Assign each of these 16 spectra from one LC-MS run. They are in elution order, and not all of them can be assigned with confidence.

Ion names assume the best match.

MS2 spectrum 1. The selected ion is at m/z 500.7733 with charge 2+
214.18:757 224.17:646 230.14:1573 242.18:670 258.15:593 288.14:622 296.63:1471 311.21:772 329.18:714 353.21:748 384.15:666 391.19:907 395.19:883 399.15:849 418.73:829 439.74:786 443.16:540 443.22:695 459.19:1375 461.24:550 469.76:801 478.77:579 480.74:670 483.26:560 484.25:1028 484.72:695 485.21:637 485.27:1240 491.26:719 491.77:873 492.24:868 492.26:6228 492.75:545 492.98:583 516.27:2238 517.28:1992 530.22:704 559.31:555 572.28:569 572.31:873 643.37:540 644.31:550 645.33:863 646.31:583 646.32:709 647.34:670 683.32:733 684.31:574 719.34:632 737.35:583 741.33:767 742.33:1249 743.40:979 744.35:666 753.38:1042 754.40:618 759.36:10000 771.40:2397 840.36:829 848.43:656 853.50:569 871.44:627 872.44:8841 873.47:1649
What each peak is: b4 at 485.27, p-H2O++ at 491.77, p-NH3++ at 492.26, y5 at 516.27, b5 at 572.31, y6 at 645.33, b6-NH3 at 683.32, y7-NH3 at 742.33, y7 at 759.36, y8 at 872.44
Proposed sequence: KLNESQGPK (prob. 0.75)

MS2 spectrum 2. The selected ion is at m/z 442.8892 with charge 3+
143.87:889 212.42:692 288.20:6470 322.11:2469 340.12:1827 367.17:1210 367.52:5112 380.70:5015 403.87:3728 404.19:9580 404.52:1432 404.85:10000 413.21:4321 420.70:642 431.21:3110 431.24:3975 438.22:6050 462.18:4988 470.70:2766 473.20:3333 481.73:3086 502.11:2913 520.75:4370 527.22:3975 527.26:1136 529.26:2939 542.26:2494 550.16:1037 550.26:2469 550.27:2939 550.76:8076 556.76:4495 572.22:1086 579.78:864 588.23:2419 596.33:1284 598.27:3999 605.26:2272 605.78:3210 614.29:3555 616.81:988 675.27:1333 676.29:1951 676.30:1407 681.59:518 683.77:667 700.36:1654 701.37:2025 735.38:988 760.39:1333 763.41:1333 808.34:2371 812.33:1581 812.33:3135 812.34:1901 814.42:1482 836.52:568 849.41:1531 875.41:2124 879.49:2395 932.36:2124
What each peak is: y2 at 288.20, y9+++ at 367.17, y6++ at 380.70, y7++ at 438.22, y8++ at 481.73, y9++ at 550.26, y10-NH3++ at 605.78, y10++ at 614.29, y6 at 760.39, y7 at 875.41
Proposed sequence: VQHSN[Deamidated]SNRDLR (prob. 0.95) or VQHSNSN[Deamidated]RDLR (prob. 0.05)
Cleavages seen: 6 of 10

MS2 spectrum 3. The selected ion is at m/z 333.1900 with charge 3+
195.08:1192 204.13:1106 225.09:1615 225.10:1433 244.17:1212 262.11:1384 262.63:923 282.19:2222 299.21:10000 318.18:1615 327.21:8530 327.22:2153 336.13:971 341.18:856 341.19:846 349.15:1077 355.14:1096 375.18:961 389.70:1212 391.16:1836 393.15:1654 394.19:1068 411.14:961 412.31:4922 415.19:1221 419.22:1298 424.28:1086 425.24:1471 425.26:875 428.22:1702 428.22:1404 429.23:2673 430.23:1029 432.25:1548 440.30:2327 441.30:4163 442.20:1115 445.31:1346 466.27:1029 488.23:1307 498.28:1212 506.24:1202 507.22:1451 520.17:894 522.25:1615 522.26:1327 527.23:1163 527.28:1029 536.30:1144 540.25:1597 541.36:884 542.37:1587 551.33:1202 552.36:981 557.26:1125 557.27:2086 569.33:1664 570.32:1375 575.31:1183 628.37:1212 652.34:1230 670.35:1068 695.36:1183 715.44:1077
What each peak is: y2 at 204.13, a3 at 299.21, b3 at 327.21, y3 at 341.19, y4 at 428.22, b4 at 440.30, y5-NH3 at 540.25, b5-H2O at 551.33, y5 at 557.27, b5 at 569.33, y6-H2O at 652.34, y6 at 670.35
Proposed sequence: RGILESHGK via the M+1 peak (prob. 0.95)
Cleavages seen: 5 of 8

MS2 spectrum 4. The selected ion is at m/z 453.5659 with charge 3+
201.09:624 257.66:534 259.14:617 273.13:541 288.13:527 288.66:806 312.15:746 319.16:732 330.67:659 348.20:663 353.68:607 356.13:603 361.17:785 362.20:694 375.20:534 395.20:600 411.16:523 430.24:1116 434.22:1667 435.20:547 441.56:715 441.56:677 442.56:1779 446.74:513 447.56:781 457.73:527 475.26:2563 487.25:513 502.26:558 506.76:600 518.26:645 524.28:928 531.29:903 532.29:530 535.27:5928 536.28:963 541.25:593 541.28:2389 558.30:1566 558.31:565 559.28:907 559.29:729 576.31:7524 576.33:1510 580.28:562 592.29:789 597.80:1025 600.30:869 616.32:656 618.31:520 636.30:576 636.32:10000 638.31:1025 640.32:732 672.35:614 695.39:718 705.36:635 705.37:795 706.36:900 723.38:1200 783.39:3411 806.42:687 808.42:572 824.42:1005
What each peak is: int. AE at 201.09, b5++ at 288.66, b6-NH3++ at 353.68, int. TTSA at 361.17, b6++ at 362.20, y4 at 434.22, p-H2O+++ at 447.56, b4 at 475.26, b9++ at 506.76, y5 at 535.27, b5-H2O at 558.30, b5-NH3 at 559.29, b5 at 576.31, b11-H2O++ at 597.80, y6-H2O at 618.31, y6 at 636.32, a6 at 695.39, b6-H2O at 705.37, b6-NH3 at 706.36, b6 at 723.38, y7 at 783.39, b7-H2O at 806.42, b7 at 824.42
Proposed sequence: QK[Methyl]GFTFTTSAEK (prob. 0.85)
Cleavages seen: 6 of 11

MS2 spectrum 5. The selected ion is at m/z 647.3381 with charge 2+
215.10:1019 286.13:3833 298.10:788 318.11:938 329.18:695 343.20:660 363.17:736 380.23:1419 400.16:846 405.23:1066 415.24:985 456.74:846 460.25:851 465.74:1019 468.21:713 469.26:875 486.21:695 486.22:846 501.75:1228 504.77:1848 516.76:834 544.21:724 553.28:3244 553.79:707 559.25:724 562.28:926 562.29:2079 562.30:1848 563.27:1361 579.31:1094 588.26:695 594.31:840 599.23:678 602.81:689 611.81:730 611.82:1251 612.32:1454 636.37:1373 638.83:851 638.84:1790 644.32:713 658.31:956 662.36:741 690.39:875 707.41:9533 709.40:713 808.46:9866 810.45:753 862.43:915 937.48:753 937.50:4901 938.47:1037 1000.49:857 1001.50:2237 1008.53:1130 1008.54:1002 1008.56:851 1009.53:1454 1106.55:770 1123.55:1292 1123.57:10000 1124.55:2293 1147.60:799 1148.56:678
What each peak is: b3 at 286.13, int. AEK[Methyl] at 343.20, y8-H2O++ at 460.25, b5-H2O at 468.21, y8++ at 469.26, b5 at 486.22, y9++ at 504.77, y10-H2O++ at 553.28, y10++ at 562.29, y11-H2O++ at 602.81, y11++ at 611.82, y11++ iso1 at 612.32, y5 at 636.37, p-NH3++ at 638.83, b7 at 658.31, y6-NH3 at 690.39, y6 at 707.41, y7 at 808.46, y8 at 937.50, b10 at 1000.49, y9 at 1008.54, y10-NH3 at 1106.55, y10 at 1123.57
Proposed sequence: AVDAETAEK[Methyl]AFK (prob. 0.55) or AVDAETAE[Methyl]KAFK (prob. 0.35)

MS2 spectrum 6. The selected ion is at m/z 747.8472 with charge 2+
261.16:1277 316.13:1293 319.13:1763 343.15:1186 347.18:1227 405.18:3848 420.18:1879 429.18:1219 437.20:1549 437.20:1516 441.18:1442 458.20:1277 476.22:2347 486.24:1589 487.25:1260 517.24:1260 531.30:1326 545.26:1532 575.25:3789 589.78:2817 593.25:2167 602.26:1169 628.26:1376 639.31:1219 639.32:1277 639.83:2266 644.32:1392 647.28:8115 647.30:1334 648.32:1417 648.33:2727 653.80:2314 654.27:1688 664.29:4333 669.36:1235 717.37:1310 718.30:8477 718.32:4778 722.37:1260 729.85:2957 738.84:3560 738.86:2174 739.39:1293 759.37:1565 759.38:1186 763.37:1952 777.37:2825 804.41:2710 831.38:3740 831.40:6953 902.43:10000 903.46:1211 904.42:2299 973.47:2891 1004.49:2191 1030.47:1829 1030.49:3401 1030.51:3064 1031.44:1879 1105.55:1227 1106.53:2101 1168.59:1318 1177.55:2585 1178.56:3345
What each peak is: int. EFGA at 405.18, y10++ at 487.25, b6-H2O at 575.25, b6 at 593.25, y6 at 647.28, y13++ at 653.80, b7 at 664.29, y7 at 718.30, p-H2O++ at 738.84, b8-H2O at 759.37, b8 at 777.37, y8 at 831.40, y9 at 902.43, y10 at 973.47, y11 at 1030.49, y12 at 1177.55, y12 iso1 at 1178.56
Proposed sequence: TSEFGAAIADN[Deamidated]GQGR (prob. 0.75) or TSEFGAAIADNGQ[Deamidated]GR (prob. 0.15)

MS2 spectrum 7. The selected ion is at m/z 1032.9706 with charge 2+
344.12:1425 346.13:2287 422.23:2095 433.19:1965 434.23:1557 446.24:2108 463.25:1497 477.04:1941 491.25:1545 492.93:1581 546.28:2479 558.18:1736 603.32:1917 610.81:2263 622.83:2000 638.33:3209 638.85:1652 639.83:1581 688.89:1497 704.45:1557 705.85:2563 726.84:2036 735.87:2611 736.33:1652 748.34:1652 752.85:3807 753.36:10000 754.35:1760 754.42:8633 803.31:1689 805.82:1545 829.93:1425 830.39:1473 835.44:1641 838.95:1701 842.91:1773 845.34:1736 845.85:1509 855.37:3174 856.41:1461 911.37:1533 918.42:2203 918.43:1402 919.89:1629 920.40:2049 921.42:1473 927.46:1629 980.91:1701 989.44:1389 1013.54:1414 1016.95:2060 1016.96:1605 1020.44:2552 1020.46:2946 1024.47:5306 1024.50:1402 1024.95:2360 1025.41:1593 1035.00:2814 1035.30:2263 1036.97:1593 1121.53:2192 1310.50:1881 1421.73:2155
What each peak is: b4-H2O at 422.23, b5 at 603.32, y7 at 754.42, b11 at 1310.50
Proposed sequence: PQTIYC[Carbamidomethyl]SQC[Carbamidomethyl]GDPSPLGQR via the M+1 peak (prob. 0.50)

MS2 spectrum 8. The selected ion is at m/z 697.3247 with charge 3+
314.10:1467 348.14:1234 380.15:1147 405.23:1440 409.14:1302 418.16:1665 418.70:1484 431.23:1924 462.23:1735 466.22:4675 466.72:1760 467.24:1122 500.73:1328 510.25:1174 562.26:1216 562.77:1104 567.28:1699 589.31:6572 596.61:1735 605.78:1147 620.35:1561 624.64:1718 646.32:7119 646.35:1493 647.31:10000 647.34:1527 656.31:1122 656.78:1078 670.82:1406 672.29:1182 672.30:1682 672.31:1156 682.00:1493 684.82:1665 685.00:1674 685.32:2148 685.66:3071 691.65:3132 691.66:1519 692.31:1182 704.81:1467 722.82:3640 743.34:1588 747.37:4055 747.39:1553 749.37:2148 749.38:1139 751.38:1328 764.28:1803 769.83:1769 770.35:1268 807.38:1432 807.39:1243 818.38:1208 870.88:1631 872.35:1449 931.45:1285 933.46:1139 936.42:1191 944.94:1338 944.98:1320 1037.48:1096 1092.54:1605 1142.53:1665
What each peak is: none
Proposed sequence: no confident match

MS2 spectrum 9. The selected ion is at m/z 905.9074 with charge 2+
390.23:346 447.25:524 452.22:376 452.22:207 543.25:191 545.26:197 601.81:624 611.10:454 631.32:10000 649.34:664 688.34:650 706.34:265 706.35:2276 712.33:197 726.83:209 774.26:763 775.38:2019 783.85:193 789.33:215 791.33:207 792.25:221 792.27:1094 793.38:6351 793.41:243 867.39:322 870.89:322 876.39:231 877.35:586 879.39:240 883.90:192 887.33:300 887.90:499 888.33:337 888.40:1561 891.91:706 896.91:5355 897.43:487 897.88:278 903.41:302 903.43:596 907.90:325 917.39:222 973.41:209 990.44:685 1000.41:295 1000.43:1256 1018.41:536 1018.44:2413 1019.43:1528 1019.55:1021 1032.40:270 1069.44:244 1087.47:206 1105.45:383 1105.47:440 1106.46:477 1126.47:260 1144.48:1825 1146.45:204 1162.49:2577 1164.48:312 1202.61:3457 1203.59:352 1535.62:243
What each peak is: none
Proposed sequence: no peptide assigned

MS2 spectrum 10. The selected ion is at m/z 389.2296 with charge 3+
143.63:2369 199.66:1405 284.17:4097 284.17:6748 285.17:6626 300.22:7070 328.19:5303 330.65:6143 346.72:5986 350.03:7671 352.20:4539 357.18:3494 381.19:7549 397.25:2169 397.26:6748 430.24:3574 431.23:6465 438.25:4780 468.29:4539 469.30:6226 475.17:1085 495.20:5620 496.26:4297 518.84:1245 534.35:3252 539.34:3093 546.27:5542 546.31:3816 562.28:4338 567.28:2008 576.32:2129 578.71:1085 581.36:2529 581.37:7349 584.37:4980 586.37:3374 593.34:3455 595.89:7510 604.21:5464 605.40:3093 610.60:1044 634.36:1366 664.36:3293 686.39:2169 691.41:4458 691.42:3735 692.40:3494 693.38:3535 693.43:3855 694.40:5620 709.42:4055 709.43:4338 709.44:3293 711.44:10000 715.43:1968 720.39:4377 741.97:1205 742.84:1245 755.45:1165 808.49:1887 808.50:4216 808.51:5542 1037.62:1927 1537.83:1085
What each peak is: y2 at 284.17, b4 at 357.18, y3 at 397.26, y4 at 468.29, b6-NH3 at 567.28, y5 at 581.37, y6-NH3 at 692.40, y6 at 709.44, y7 at 808.50
Proposed sequence: GADLVQLALHK via the M+1 peak (prob. 0.99)
Cleavages seen: 6 of 10

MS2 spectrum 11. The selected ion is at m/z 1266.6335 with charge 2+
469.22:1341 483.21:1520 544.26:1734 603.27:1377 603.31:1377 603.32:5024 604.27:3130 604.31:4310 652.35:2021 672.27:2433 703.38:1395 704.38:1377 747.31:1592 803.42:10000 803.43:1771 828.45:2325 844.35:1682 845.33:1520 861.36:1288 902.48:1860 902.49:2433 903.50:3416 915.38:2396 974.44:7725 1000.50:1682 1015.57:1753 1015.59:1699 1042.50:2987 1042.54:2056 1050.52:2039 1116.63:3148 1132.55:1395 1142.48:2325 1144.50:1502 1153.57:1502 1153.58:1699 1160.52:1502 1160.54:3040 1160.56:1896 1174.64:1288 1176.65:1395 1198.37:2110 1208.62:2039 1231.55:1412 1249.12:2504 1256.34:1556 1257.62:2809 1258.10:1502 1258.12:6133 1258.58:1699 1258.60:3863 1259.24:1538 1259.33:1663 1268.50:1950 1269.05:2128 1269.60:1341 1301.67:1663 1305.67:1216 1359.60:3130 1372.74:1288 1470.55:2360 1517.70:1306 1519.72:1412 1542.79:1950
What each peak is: none
Proposed sequence: unknown

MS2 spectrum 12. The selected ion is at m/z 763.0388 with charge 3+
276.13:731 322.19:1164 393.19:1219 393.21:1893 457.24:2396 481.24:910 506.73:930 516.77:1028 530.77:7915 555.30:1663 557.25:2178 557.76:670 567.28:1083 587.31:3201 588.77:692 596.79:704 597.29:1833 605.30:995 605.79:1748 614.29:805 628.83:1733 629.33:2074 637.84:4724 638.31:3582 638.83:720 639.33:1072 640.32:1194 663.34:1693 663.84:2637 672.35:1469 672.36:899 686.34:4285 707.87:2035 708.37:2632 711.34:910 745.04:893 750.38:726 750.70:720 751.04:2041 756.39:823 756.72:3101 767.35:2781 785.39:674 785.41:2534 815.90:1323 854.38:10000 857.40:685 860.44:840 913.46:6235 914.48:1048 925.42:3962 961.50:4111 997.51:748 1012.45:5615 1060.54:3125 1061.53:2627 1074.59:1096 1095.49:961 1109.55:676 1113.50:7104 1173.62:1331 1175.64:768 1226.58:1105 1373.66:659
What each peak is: none
Proposed sequence: not identified

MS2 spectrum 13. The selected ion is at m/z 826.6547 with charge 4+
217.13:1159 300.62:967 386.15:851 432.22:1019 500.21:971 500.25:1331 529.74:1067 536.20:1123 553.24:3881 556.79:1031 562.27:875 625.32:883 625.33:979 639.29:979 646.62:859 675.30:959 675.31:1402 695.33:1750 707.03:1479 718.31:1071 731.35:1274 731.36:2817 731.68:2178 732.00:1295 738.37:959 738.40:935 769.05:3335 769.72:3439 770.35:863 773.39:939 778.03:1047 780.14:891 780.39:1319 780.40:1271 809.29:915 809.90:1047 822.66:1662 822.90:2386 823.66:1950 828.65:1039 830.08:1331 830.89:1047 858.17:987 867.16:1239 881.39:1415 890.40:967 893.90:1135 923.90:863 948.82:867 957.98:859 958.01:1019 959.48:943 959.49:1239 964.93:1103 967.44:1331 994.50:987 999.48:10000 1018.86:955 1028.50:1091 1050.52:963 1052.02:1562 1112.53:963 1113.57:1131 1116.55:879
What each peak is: y3 at 432.22, int. EQQN at 500.21, y8++ at 500.25, b9-H2O++ at 529.74, y9++ at 556.79, y10++ at 625.32, y5 at 675.30, b12++ at 695.33, b18+++ at 731.36, y12++ at 738.40, b19+++ at 769.05, y25++++ at 780.14, y25++++ iso1 at 780.39, y15++ at 957.98, y8 at 999.48, y17++ at 1050.52
Proposed sequence: ADNKFN[Deamidated]KEQQNAFYEILHLPNLNEEQR (prob. 0.25) or ADN[Deamidated]KFNKEQQNAFYEILHLPNLNEEQR (prob. 0.25) or ADNKFNKEQQ[Deamidated]NAFYEILHLPNLNEEQR (prob. 0.15) or ADNKFNKEQ[Deamidated]QNAFYEILHLPNLNEEQR (prob. 0.15)

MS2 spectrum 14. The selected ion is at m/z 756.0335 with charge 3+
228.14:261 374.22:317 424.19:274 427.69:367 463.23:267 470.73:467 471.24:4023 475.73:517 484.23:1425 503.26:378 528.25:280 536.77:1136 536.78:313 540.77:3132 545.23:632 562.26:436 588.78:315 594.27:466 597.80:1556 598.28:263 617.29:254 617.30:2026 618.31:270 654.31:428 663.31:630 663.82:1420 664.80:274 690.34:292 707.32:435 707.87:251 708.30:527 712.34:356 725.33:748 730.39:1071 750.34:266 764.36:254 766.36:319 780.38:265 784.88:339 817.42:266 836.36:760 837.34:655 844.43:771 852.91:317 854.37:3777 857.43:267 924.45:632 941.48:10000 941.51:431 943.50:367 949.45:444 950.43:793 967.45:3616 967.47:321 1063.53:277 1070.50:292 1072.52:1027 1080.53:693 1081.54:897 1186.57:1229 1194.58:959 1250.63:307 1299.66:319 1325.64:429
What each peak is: none
Proposed sequence: unassigned

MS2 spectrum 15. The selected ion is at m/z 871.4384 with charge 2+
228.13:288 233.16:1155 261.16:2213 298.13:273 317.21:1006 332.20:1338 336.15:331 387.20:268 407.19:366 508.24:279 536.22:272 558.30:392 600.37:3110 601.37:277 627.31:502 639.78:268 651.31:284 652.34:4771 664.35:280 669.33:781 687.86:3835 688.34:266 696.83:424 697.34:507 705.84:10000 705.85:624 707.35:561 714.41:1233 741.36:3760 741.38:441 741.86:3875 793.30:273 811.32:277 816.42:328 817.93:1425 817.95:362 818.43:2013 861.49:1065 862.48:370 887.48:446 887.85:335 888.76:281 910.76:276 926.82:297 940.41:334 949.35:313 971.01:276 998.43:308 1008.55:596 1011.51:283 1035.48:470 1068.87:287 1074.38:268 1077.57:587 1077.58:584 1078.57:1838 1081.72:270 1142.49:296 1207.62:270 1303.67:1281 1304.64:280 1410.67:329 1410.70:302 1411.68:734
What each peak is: a2 at 233.16, b2 at 261.16, y3 at 317.21, b3 at 332.20, y6 at 600.37, y12-H2O++ at 696.83, y12++ at 705.84, y7 at 714.41, y13++ at 741.36, y13++ iso1 at 741.86, y8 at 861.49, y9 at 1008.55, b9 at 1142.49, y12 at 1410.67
Proposed sequence: FLAP[Oxidation]EC[Carbamidomethyl]FFNPSVIGK (prob. 0.75)

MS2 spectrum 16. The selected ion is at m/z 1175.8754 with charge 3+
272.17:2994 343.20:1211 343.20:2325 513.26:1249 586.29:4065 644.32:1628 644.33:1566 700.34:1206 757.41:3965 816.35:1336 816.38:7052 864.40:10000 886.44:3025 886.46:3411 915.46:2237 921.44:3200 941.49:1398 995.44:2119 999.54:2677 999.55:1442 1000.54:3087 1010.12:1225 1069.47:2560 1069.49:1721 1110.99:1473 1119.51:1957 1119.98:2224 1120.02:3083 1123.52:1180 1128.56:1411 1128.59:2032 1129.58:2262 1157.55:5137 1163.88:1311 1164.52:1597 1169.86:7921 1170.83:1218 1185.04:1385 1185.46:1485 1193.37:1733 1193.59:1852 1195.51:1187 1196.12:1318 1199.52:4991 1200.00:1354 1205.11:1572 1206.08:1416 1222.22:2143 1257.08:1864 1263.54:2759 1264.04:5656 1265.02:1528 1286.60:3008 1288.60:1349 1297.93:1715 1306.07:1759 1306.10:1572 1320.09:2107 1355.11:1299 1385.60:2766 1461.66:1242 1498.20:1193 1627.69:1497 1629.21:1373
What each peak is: y2 at 272.17, y3 at 343.20, y9-H2O++ at 513.26, y5 at 586.29, b6 at 644.33, y12++ at 700.34, b7 at 757.41, y7 at 816.38, y15++ at 864.40, b8 at 886.46, y8 at 915.46, y16++ at 921.44, b9 at 999.54, b9 iso1 at 1000.54, b10 at 1128.59, y10 at 1157.55, p-NH3+++ at 1169.86, y21++ at 1263.54, y21++ iso1 at 1264.04, y11 at 1286.60, b11 at 1288.60, y22++ at 1320.09
Proposed sequence: ISNSELLELEC[Carbamidomethyl]TFM[Oxidation]NPC[Carbamidomethyl]ALENQVTEENAPR via the M+1 peak (prob. 0.50) or ISNSELLELEC[Carbamidomethyl]TFM[Oxidation]N[Deamidated]PC[Carbamidomethyl]ALENQVTEENAPR (prob. 0.40)

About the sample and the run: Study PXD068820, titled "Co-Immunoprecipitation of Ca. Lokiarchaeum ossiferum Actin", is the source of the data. The sample was prepared from Candidatus Lokiarchaeum ossiferum. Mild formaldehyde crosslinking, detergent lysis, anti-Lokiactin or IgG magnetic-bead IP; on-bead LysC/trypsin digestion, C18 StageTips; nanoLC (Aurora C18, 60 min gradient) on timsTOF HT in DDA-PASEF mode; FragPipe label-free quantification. Recorded for this sample: material: formaldehyde-crosslinked cell lysate; treatment: anti-Lokiactin antibody pull-down; extract: immunoprecipitation, on-bead digest. The digest was prepared with trypsin. Spectra were acquired on timsTOF HT.